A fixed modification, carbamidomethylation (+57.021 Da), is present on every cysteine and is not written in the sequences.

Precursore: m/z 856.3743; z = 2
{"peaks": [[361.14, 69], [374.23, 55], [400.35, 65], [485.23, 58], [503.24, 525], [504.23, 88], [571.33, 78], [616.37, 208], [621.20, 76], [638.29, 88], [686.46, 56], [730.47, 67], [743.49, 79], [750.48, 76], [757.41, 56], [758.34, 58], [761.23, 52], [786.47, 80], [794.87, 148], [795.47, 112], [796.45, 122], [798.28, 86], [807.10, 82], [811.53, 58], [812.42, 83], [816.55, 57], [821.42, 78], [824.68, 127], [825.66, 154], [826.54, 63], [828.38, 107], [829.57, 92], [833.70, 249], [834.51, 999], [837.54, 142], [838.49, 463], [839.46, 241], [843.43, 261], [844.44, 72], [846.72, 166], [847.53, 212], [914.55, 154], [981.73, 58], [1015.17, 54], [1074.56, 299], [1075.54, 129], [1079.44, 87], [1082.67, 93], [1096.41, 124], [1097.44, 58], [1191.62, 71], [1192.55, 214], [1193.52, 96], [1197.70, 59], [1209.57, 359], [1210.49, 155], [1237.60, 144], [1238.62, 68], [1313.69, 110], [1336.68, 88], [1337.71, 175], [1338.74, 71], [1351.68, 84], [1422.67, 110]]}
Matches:
1. CEANYCAGGLLPDGSK (very strong)
Formula: C70H110N20O26S2
Calculated mass: 1710.7342 Da
Matched intensity: 45%
Bonds covered: 9 of 15
Protein: Kazal-like domain-containing protein (CHLRE_14g632450v5, A0A2K3CYT0)
Protein's organism: Chlamydomonas reinhardtii
Observed mass: 1710.734 Da
Fragment ions: y5 at 503.24; y6 at 616.37; y8 at 786.47; y9 at 843.43; y10 at 914.55; y11 at 1074.56; y12 at 1237.60; y13 at 1351.68; y14 at 1422.67; b3 at 361.14; b5 at 638.29; b6 at 798.28; b10 at 1096.41; b11 at 1209.57; y5-H2O at 485.23; b5-NH3 at 621.20; b10-NH3 at 1079.44; b11-H2O at 1191.62; b11-NH3 at 1192.55; precursor-H2O^2 at 847.53; y5+i at 504.23; y9+i at 844.44; y11+i at 1075.54; b10+i at 1097.44; b11-NH3+i at 1193.52; b11+i at 1210.49; y12+i at 1238.62

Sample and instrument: The sample originates from Chlamydomonas reinhardtii. Recorded for this sample: run type: fraction series; material: whole cells; fraction: 50. The enzyme used for digestion was trypsin. Frag. method: CID. MS2 resolution: low (0.5 m/z tolerance).